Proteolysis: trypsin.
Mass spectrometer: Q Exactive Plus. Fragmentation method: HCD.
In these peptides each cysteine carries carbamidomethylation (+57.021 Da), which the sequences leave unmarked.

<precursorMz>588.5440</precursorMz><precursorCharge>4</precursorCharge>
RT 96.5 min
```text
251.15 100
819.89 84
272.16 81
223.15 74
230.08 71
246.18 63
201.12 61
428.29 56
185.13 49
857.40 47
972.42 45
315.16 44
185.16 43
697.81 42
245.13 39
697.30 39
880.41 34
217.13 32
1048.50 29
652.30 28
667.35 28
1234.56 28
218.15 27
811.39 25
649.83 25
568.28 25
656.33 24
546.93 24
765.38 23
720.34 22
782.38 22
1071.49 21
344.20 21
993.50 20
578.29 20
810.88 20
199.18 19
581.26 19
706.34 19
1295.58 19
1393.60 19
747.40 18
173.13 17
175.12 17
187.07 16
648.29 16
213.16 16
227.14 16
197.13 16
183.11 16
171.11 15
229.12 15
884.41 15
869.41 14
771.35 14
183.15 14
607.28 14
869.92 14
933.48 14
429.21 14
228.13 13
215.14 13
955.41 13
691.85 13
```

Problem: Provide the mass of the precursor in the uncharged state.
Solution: Evaluating 4 × (m/z − 1.00728) gives 2350.147 Da.

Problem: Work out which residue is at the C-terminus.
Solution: It is lysine (K).

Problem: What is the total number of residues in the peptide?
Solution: The peptide is 22 residues long.

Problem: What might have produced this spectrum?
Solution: GGDISAIVPFVSHVDHTEQ(deam)DVK (highly likely, 95%)

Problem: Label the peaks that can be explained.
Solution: 246.18 is y2 | 720.34 is y6 | 857.40 is y7 | 972.42 is y8 | 1071.49 is y9 | 1295.58 is y11 | 648.29 is y11++ | 819.89 is y14++ | 546.93 is y14+++ | 765.38 is y21+++ | 230.08 is b3 | 578.29 is b17+++ | 810.88 is y14-H2O++ | 272.16 is internal ISA | 344.20 is internal VPF | 568.28 is internal PFVSH | 667.35 is internal PFVSHV | 811.39 is y14-H2O++ isotope

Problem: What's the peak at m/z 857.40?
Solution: The peak at m/z 857.40 is assigned to y7, which represents the last 7 residues (HTEQDVK), charge 1+.

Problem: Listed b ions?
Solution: b3 and b17.